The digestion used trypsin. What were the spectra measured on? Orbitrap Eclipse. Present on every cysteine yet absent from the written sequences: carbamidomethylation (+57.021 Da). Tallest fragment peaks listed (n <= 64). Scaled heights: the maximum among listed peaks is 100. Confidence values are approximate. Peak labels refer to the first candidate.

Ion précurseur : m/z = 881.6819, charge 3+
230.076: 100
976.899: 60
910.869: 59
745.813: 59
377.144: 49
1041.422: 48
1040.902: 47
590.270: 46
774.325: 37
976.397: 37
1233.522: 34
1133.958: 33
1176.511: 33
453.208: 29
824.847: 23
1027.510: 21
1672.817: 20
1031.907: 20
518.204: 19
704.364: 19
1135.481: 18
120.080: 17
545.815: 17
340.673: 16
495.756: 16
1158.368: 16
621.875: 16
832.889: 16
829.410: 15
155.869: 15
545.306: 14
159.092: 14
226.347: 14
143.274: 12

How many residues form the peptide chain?
Peptide length = 22 residues.

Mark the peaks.
453.208: y3 +YDR
590.270: y4 +H
1176.511: y9
1233.522: y10 +G
745.813: y12++ +PC
774.325: y13++ +G
824.847: y14++ +T
910.869: y16++ +GD
976.397: y17++ +M
1040.902: y18++ +E
1133.958: y19++ +W
230.076: b2 +DN
377.144: b3 +F
1031.907: y18-H2O++
120.080: F immonium
159.092: W immonium
976.899: y17++ 13C

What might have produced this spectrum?
DNFWEMGDTGPCGPCSEIHYDR - almost certain, 99%

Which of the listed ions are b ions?
b2 and b3.

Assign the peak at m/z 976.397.
The peak at m/z 976.397 is the ion y17++, which here means the last 17 residues (MGDTGPCGPCSEIHYDR), charge 2+.

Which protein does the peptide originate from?
Alanine--tRNA ligase, cytoplasmic (AARS1, P49588), residues 173 to 194.

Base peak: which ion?
m/z 230.076 corresponds to b2, i.e. the first 2 residues (DN), charge 1+.